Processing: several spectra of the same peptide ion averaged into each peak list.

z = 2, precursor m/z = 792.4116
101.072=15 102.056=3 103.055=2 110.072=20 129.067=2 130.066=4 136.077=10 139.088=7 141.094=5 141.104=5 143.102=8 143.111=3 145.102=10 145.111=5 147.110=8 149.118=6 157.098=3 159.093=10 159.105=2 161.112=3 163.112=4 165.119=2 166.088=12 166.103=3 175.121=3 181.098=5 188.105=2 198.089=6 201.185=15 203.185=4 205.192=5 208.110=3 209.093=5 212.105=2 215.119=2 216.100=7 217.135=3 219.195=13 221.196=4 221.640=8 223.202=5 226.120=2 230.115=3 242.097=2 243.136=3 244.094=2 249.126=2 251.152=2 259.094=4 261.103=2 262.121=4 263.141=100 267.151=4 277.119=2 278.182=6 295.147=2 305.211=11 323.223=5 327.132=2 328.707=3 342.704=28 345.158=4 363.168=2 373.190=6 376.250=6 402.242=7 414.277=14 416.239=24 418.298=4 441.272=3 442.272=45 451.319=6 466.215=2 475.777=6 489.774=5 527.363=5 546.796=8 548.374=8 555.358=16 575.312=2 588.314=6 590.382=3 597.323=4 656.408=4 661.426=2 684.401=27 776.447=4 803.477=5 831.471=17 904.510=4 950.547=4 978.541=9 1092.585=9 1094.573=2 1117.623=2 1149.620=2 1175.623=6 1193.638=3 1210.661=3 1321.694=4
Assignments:
* 166.088 = y1
* 263.141 = y2
* 442.272 = b1
* 555.358 = b2
* 684.401 = b3
* 831.471 = b4
* 978.541 = b5
* 489.774 = b5^2+
* 1092.585 = b6
* 546.796 = b6^2+
* 1193.638 = b7
* 597.323 = b7^2+
* 1321.694 = b8
* 373.190 = y3-H2O
* 1175.623 = b7-H2O
* 588.314 = b7-H2O^2+
* 414.277 = a1
* 527.363 = a2
* 656.408 = a3
* 803.477 = a4
* 950.547 = a5
* 188.105 = int NT-CO
* 198.089 = int NT-H2O
* 212.105 = int TQ-H2O
* 216.100 = int NT
* 226.120 = int QP
* 230.115 = int TQ
* 243.136 = int LE
* 249.126 = int EF-CO
* 262.121 = int FN
* 267.151 = int FF-CO
* 277.119 = int EF
* 295.147 = int FF
* 345.158 = int FNT-H2O
* 363.168 = int FNT
* 101.072 = immonium Q
* 102.056 = immonium E
* 110.072 = immonium H
* 305.211 = whole tag
First choice: [iTRAQ8plex]-HLEFFNTQPF [very high]
Modified residues: an iTRAQ 8-plex tag on the N-terminus; Monoisotopic mass: 1582.8087 Da; Intensity explained: 56%; Protein match: PTS system mannose-specific EIID component (manZ, P69805); Residues: 68-77; Order taken from the database: none

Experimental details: The origin of the sample is Escherichia coli. Precursor fragmentation: HCD.